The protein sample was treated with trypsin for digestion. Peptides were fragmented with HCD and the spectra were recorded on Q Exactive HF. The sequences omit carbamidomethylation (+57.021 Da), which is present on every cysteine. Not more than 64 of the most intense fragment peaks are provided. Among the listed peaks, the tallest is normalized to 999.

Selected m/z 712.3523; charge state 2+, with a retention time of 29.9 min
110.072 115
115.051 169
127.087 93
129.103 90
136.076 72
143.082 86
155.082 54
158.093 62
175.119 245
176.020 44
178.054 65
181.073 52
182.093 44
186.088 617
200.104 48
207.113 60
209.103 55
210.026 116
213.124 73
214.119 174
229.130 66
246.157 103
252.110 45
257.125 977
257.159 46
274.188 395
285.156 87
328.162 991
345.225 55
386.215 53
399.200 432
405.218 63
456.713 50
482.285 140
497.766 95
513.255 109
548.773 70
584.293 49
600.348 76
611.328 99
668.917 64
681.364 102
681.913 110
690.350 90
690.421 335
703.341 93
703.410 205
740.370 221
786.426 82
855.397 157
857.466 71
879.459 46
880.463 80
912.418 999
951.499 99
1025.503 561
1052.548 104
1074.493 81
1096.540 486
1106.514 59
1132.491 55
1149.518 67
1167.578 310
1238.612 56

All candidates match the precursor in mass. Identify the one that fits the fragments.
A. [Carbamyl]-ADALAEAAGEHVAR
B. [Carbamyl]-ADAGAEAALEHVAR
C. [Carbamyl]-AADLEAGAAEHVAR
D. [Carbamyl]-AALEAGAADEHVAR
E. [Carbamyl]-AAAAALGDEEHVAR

[Carbamyl]-AAAAALGDEEHVAR, option E.

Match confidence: 90%
What each peak is:
  110.072 immonium H
  115.051 b1
  143.082 int(AA)
  158.093 a2
  175.119 y1
  186.088 b2
  214.119 int(AAA)
  229.130 a3
  246.157 y2
  257.125 b3
  285.156 int(AAAA)
  328.162 b4
  345.225 y3
  399.200 b5
  456.713 y8²⁺
  482.285 y4
  513.255 y9²⁺
  548.773 y10²⁺
  584.293 y11²⁺
  611.328 y5
  703.341 parent-H2O²⁺
  740.370 y6
  855.397 y7
  912.418 y8
  1025.503 y9
  1096.540 y10
  1167.578 y11
  1238.612 y12